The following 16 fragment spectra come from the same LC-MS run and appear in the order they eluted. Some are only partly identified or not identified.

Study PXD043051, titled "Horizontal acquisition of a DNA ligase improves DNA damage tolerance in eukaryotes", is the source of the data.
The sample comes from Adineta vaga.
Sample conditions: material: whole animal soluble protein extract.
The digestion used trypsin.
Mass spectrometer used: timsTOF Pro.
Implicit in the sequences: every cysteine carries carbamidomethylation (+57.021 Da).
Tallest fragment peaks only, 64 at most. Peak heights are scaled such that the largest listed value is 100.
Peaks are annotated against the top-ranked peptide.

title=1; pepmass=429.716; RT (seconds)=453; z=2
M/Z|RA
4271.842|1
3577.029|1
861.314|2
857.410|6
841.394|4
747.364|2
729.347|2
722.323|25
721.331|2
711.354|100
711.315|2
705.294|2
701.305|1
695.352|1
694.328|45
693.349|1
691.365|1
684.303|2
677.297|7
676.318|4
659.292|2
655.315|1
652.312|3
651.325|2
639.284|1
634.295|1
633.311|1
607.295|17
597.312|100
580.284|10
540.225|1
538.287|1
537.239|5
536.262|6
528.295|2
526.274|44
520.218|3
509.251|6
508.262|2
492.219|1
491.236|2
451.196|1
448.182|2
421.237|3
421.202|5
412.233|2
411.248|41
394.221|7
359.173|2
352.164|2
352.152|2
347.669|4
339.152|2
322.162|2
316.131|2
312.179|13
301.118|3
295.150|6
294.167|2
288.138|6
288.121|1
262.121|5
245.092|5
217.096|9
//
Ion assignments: 312.179 -> y2; 411.248 -> y3; 526.274 -> y4; 597.312 -> y5; 711.354 -> y6; 262.121 -> b2; 448.182 -> b4; 294.167 -> y2-H2O; 295.150 -> y2-NH3; 394.221 -> y3-NH3; 508.262 -> y4-H2O; 509.251 -> y4-NH3; 580.284 -> y5-NH3; 693.349 -> y6-H2O; 694.328 -> y6-NH3; 347.669 -> y6-NH3^2; 245.092 -> b2-NH3; 316.131 -> b3-NH3; 421.202 -> prec-NH3^2; 352.164 -> internal DVH
Proposed peptides: {"FNADVHR": "confident"}
Formula: C37H55N13O11; Calculated mass: 857.4144 Da; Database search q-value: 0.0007

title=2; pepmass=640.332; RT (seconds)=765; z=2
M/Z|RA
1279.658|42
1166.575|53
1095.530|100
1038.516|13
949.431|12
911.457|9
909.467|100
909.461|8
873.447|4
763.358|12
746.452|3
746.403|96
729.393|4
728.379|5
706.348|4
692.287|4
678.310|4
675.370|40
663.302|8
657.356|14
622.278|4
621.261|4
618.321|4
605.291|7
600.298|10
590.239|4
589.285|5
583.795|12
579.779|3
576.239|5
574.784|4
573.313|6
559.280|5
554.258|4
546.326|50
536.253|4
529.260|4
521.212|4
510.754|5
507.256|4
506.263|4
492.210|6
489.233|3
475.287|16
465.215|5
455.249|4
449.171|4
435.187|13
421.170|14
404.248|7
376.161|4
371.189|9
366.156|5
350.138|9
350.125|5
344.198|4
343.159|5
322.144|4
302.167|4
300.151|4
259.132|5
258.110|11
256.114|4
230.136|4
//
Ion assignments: 404.248 -> y3; 475.287 -> y4; 546.326 -> y5; 675.370 -> y6; 746.403 -> y7; 909.467 -> y8; 1038.516 -> y9; 1095.530 -> y10; 1166.575 -> y11; 583.795 -> y11^2; 371.189 -> b4; 605.291 -> b6; 259.132 -> y2-NH3; 657.356 -> y6-H2O; 728.379 -> y7-H2O; 510.754 -> y9-H2O^2; 574.784 -> y11-H2O^2; 1279.658 -> prec; 258.110 -> internal AGE; 343.159 -> internal AEAA; 421.170 -> internal AGEY; 435.187 -> internal YAEA
Proposed peptides: {"LAGEYAEAAKEK": "confident"}
Formula: C56H90N14O20; Calculated mass: 1278.6456 Da; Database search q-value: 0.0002

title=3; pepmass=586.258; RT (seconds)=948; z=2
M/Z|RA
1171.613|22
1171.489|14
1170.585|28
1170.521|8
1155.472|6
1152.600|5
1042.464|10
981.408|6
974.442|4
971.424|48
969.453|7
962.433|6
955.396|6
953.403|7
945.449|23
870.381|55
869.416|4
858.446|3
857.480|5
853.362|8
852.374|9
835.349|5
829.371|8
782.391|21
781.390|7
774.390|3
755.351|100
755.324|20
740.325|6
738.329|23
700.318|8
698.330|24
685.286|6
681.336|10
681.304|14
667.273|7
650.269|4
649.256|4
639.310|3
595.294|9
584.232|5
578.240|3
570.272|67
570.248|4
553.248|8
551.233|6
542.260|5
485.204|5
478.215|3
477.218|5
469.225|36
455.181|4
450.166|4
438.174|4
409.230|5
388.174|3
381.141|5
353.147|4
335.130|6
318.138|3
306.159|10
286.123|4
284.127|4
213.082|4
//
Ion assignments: 306.159 -> y2; 469.225 -> y3; 570.272 -> y4; 698.330 -> y5; 755.351 -> y6; 870.381 -> y7; 971.424 -> y8; 1042.464 -> y9; 553.248 -> y4-NH3; 681.304 -> y5-NH3; 738.329 -> y6-NH3; 852.374 -> y7-H2O; 853.362 -> y7-NH3; 477.218 -> y8-H2O^2; 284.127 -> b3-H2O; 584.232 -> b6-H2O; 685.286 -> b7-H2O
Proposed peptides: {"EATDGQTYMR": "confident"}
Formula: C47H74N14O19S; Calculated mass: 1170.4975 Da; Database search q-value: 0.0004

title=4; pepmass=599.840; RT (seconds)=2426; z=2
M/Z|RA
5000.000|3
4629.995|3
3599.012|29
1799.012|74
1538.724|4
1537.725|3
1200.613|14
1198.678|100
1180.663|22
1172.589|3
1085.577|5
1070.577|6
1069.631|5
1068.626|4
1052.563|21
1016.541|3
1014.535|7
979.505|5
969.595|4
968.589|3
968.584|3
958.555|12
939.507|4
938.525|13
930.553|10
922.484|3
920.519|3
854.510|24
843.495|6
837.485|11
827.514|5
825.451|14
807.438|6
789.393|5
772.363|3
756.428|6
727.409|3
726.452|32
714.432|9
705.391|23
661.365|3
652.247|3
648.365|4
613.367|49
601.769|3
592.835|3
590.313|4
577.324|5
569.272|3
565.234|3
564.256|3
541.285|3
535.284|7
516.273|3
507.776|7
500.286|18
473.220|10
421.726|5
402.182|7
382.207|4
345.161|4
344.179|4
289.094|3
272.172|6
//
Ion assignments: 272.172 -> y2; 500.286 -> y4; 613.367 -> y5; 726.452 -> y6; 854.510 -> y7; 1014.535 -> y8; 507.776 -> y8^2; 1085.577 -> y9; 345.161 -> b3; 473.220 -> b4; 837.485 -> y7-NH3; 569.272 -> b5-NH3; 402.182 -> internal CQI
Proposed peptides: {"LACQIIVEPR": "confident"}
Formula: C52H91N15O15S; Calculated mass: 1197.6540 Da; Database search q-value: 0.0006

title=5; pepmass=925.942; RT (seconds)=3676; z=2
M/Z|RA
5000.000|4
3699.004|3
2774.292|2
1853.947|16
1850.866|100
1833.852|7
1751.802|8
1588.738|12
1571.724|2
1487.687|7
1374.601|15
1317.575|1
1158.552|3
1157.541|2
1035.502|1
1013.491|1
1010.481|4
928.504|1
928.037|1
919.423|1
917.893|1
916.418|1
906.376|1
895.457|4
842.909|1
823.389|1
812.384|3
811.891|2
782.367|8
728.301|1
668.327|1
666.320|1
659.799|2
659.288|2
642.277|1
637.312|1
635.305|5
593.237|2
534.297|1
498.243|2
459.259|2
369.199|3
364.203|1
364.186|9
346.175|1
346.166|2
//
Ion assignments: 369.199 -> y3; 498.243 -> y4; 635.305 -> y5; 782.367 -> y6; 895.457 -> y7; 1010.481 -> y8; 1157.541 -> y9; 1317.575 -> y10; 659.288 -> y10^2; 1374.601 -> y11; 1487.687 -> y12; 1588.738 -> y13; 1751.802 -> y14; 364.186 -> b3; 534.297 -> b5; 1571.724 -> y13-NH3; 346.175 -> b3-H2O; 459.259 -> b4-H2O; 823.389 -> b7-H2O; 1850.866 -> prec
Proposed peptides: {"VYTIGCFDLFHEGHR": "confident"}
Formula: C84H119N23O23S; Calculated mass: 1849.8570 Da; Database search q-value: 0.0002

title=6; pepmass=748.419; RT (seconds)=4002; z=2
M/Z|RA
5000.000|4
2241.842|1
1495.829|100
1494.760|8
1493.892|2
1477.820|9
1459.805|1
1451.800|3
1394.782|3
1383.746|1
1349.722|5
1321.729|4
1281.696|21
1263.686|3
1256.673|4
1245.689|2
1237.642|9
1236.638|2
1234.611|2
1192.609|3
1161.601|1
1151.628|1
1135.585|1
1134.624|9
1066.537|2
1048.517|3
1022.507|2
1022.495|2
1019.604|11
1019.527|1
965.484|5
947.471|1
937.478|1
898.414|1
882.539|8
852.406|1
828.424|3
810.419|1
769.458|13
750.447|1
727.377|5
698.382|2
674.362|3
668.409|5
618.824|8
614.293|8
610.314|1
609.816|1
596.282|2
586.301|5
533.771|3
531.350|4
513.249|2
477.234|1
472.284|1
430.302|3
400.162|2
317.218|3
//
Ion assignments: 317.218 -> y3; 430.302 -> y4; 531.350 -> y5; 668.409 -> y6; 769.458 -> y7; 882.539 -> y8; 1019.604 -> y9; 1134.624 -> y10; 1281.696 -> y11; 1394.782 -> y12; 477.234 -> b4; 614.293 -> b5; 727.377 -> b6; 828.424 -> b7; 965.484 -> b8; 1066.537 -> b9; 533.771 -> b9^2; 1236.638 -> b11; 618.824 -> b11^2; 1349.722 -> b12; 1263.686 -> y11-H2O; 596.282 -> b5-H2O; 810.419 -> b7-H2O; 947.471 -> b8-H2O; 1048.517 -> b9-H2O; 1161.601 -> b10-H2O; 609.816 -> b11-H2O^2; 586.301 -> a5; 1321.729 -> a12; 1495.829 -> prec; 400.162 -> internal FDH; 513.249 -> internal LFDH; 610.314 -> b11-H2O^2 M+1
Proposed peptides: {"TLFDHITHTLGIK": "confident"}
Formula: C69H110N18O19; Calculated mass: 1494.8195 Da; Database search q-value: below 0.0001

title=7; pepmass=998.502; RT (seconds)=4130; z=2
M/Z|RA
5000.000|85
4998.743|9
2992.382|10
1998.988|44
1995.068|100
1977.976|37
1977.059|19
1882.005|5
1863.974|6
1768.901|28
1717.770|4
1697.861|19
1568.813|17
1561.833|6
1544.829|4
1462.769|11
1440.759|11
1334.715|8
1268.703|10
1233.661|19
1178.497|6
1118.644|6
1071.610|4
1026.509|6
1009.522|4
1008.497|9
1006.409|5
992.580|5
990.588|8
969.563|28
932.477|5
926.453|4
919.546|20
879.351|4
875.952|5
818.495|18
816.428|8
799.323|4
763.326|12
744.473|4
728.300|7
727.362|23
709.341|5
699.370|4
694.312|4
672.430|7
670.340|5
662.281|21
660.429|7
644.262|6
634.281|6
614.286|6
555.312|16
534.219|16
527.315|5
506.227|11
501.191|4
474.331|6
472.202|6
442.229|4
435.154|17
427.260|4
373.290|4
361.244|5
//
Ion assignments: 361.244 -> y3; 474.331 -> y4; 660.429 -> y6; 818.495 -> y8; 919.546 -> y9; 990.588 -> y10; 1118.644 -> y11; 1233.661 -> y12; 1334.715 -> y13; 1462.769 -> y14; 1561.833 -> y15; 435.154 -> b4; 534.219 -> b5; 662.281 -> b6; 763.326 -> b7; 1006.409 -> b9; 1178.497 -> b11; 1544.829 -> y15-NH3; 932.477 -> y18-NH3^2; 644.262 -> b6-H2O; 506.227 -> a5; 634.281 -> a6
Proposed peptides: {"DGFDVQTDQATGTSVLTIK": "confident"}
Formula: C85H138N22O33; Calculated mass: 1994.9797 Da; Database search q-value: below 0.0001

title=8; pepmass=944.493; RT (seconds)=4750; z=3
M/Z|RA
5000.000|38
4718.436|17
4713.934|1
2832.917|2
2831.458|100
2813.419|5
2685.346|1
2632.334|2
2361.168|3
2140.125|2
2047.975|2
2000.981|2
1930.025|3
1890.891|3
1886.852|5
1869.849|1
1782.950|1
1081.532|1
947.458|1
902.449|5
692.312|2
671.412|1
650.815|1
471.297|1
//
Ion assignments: 692.312 -> y6; 902.449 -> y8; 650.815 -> y11^2; 2047.975 -> y18; 2361.168 -> y21; 2632.334 -> y24; 471.297 -> b5; 671.412 -> b7; 1782.950 -> b17; 1930.025 -> b18; 2140.125 -> b20; 2685.346 -> b25; 2831.458 -> prec
Proposed peptides: {"KAGTISIIGVYNNTVNHFPIGPMMEK": "probable"}
Formula: C127H203N33O36S2; Calculated mass: 2830.4510 Da; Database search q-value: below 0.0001

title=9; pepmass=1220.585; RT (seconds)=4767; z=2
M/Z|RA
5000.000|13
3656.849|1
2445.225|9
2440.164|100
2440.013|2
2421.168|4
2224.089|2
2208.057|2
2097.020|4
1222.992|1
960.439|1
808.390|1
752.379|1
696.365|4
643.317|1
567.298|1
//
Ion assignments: 643.317 -> y5; 960.439 -> y8; 2097.020 -> y18; 696.365 -> b7; 2208.057 -> y19-NH3; 2440.164 -> prec
Proposed peptides: {"SQQPIAAPWDLCITESPFDHK": "possible"}

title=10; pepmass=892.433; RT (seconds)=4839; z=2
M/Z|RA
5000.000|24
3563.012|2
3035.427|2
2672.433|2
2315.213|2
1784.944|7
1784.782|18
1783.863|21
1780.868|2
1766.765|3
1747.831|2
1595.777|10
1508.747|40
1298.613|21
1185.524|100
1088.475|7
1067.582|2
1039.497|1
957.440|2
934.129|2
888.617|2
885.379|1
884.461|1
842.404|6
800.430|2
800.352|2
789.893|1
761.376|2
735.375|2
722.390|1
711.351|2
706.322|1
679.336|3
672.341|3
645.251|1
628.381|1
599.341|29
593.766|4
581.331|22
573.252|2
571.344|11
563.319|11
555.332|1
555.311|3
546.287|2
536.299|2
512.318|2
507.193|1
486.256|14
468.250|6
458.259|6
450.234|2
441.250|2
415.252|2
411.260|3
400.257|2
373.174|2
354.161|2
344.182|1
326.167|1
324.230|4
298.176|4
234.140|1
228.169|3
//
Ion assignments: 679.336 -> y5; 842.404 -> y6; 957.440 -> y7; 1088.475 -> y8; 1185.524 -> y9; 1298.613 -> y10; 1508.747 -> y12; 1595.777 -> y13; 373.174 -> b4; 486.256 -> b5; 599.341 -> b6; 468.250 -> b5-H2O; 581.331 -> b6-H2O; 458.259 -> a5; 571.344 -> a6; 1783.863 -> prec; 298.176 -> internal SPL; 324.230 -> internal PLL; 411.260 -> internal SPLL; 507.193 -> internal PMDY
Proposed peptides: {"STSPLLPMDYEEFVR": "confident"}
Formula: C80H122N18O26S; Calculated mass: 1782.8498 Da; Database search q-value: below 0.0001

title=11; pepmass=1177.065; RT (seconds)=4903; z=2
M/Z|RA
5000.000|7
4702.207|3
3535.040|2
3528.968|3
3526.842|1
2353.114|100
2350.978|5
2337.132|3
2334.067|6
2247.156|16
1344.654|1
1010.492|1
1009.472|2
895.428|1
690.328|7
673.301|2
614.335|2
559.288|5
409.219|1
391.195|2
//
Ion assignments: 391.195 -> y3; 895.428 -> y8; 1009.472 -> y9; 559.288 -> b5; 690.328 -> b6; 1344.654 -> b12; 673.301 -> b6-NH3; 2353.114 -> prec
Proposed peptides: {"SPINFMPDSELINGGYNIDTR": "probable"}
Formula: C102H157N27O35S; Calculated mass: 2352.1056 Da; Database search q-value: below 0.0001

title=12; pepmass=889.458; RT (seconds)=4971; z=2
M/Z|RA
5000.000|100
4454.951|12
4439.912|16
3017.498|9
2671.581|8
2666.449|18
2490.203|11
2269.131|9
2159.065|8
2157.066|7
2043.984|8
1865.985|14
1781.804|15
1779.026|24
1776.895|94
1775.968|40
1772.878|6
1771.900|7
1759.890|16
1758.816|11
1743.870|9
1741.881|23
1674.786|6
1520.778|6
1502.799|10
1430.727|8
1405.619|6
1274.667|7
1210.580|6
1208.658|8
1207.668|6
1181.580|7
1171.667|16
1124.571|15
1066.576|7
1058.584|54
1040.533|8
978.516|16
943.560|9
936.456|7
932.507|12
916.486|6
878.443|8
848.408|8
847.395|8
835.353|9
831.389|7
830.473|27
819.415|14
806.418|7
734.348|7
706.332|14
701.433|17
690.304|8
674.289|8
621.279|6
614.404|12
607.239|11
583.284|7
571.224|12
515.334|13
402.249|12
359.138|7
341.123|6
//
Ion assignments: 402.249 -> y3; 515.334 -> y4; 614.404 -> y5; 701.433 -> y6; 830.473 -> y7; 943.560 -> y8; 1058.584 -> y9; 1171.667 -> y10; 1502.799 -> y13; 607.239 -> b6; 835.353 -> b8; 359.138 -> b4-H2O
Proposed peptides: {"GMSTTEIDLESVLQVR": "confident"}
Formula: C74H128N20O28S; Calculated mass: 1776.8928 Da; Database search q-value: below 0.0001

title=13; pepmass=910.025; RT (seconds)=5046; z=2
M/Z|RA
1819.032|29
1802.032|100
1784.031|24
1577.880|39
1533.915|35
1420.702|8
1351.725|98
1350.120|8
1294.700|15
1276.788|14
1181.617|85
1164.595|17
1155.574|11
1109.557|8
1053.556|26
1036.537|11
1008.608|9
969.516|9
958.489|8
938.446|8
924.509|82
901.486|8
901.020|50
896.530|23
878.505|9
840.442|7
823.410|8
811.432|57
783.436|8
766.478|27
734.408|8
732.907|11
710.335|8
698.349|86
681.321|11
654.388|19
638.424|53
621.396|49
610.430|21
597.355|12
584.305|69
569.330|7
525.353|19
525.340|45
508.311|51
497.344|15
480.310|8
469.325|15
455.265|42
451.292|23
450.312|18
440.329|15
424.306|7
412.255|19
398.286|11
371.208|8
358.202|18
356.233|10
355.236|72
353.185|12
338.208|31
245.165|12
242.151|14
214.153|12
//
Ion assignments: 455.265 -> y4; 584.305 -> y5; 698.349 -> y6; 811.432 -> y7; 924.509 -> y8; 1053.556 -> y9; 1181.617 -> y10; 1294.700 -> y11; 1351.725 -> y12; 732.907 -> y13^2; 1577.880 -> y14; 242.151 -> b2; 355.236 -> b3; 525.340 -> b5; 638.424 -> b6; 766.478 -> b7; 1008.608 -> b9; 681.321 -> y6-NH3; 1036.537 -> y9-NH3; 1164.595 -> y10-NH3; 338.208 -> b3-NH3; 450.312 -> b4-H2O; 451.292 -> b4-NH3; 508.311 -> b5-NH3; 621.396 -> b6-NH3; 878.505 -> b8-NH3; 214.153 -> a2; 497.344 -> a5; 610.430 -> a6; 901.020 -> prec-H2O^2; 1819.032 -> prec; 412.255 -> internal LGIQ
Proposed peptides: {"QILLGIQELLNEPNPK": "confident"}
Formula: C82H139N21O25; Calculated mass: 1818.0251 Da; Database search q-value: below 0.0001

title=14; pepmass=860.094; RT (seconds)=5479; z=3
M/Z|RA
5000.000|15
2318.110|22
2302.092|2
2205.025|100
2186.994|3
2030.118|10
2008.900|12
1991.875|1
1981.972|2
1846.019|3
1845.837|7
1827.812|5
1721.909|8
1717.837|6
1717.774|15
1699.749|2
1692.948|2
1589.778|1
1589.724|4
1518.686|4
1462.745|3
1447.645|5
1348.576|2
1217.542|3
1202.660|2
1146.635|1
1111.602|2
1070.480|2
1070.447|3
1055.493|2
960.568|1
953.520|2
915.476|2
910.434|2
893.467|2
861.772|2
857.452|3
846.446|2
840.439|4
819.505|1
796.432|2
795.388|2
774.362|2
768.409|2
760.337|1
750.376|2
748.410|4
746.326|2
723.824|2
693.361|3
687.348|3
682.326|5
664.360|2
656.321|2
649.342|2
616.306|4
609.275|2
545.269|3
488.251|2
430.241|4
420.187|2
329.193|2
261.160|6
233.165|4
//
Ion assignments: 329.193 -> y3; 430.241 -> y4; 545.269 -> y5; 682.326 -> y6; 910.434 -> y8; 1217.542 -> y10; 609.275 -> y10^2; 1348.576 -> y11; 1447.645 -> y12; 1518.686 -> y13; 1589.724 -> y14; 1717.774 -> y15; 1845.837 -> y16; 2008.900 -> y17; 2205.025 -> y19; 2318.110 -> y20; 261.160 -> b2; 1827.812 -> y16-H2O; 1991.875 -> y17-NH3; 2186.994 -> y19-H2O; 233.165 -> a2; 420.187 -> internal YQQ; 488.251 -> internal PVYQ; 616.306 -> internal PVYQQ; 687.348 -> internal PVYQQA
Proposed peptides: {"FLLPVYQQAAVMFCDLHDTPGR": "confident"}
Formula: C117H176N30O32S2; Calculated mass: 2577.2508 Da; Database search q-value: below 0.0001

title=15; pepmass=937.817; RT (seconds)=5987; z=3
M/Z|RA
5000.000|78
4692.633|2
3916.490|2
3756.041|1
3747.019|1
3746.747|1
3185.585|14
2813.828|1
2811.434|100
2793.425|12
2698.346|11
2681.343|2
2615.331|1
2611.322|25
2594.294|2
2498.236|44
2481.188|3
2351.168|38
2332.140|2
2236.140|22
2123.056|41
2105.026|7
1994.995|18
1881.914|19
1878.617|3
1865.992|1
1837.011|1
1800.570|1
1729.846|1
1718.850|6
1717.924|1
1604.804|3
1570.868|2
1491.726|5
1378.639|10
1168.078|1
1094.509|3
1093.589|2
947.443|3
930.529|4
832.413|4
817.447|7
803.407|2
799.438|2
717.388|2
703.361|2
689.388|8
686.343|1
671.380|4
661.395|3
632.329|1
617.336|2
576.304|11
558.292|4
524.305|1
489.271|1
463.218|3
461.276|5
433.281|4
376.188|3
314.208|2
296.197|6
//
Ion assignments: 717.388 -> y6; 832.413 -> y7; 947.443 -> y8; 1094.509 -> y9; 1378.639 -> y11; 1491.726 -> y12; 1604.804 -> y13; 1718.850 -> y14; 1881.914 -> y15; 1994.995 -> y16; 2123.056 -> y17; 2236.140 -> y18; 2498.236 -> y20; 2611.322 -> y21; 2698.346 -> y22; 314.208 -> b3; 461.276 -> b4; 576.304 -> b5; 689.388 -> b6; 817.447 -> b7; 930.529 -> b8; 1093.589 -> b9; 1570.868 -> b13; 1717.924 -> b14; 2351.168 -> b19; 2481.188 -> y20-NH3; 2594.294 -> y21-NH3; 2681.343 -> y22-NH3; 296.197 -> b3-H2O; 558.292 -> b5-H2O; 671.380 -> b6-H2O; 799.438 -> b7-H2O; 433.281 -> a4; 661.395 -> a6; 2811.434 -> prec; 376.188 -> internal LFD; 463.218 -> internal SLFD; 489.271 -> internal LFDI
Proposed peptides: {"LSLFDIQLYNLIHFFDDQQSVQK": "confident"}
Formula: C131H195N31O38; Calculated mass: 2810.4279 Da; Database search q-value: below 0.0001

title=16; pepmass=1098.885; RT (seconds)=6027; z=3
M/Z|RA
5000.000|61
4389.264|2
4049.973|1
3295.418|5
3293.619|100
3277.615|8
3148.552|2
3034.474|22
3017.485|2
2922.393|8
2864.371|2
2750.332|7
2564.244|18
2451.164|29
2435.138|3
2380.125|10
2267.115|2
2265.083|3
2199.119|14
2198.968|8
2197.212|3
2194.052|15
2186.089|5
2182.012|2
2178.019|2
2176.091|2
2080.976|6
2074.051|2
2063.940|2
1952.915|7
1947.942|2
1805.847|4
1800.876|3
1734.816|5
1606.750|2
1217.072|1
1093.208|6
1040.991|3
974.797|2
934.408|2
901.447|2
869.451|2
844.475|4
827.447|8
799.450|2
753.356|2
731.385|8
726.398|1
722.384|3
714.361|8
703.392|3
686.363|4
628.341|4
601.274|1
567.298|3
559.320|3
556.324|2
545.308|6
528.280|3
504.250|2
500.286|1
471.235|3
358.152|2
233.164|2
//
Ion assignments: 559.320 -> y5; 722.384 -> y6; 869.451 -> y7; 1606.750 -> y13; 1734.816 -> y14; 1805.847 -> y15; 1952.915 -> y16; 2080.976 -> y17; 1040.991 -> y17^2; 2194.052 -> y18; 2265.083 -> y19; 2380.125 -> y20; 2451.164 -> y21; 2564.244 -> y22; 2750.332 -> y23; 2864.371 -> y24; 3034.474 -> y26; 545.308 -> b5; 731.385 -> b6; 844.475 -> b7; 2176.091 -> b19; 3148.552 -> b27; 2063.940 -> y17-NH3; 1217.072 -> y21-H2O^2; 3017.485 -> y26-NH3; 528.280 -> b5-NH3; 714.361 -> b6-NH3; 827.447 -> b7-NH3; 233.164 -> a2; 1093.208 -> prec-NH3^3
Proposed peptides: {"FLLGNWIADALQFAKNEEDIHFYNLNAK": "probable"}
Formula: C154H224N38O43; Calculated mass: 3293.6509 Da; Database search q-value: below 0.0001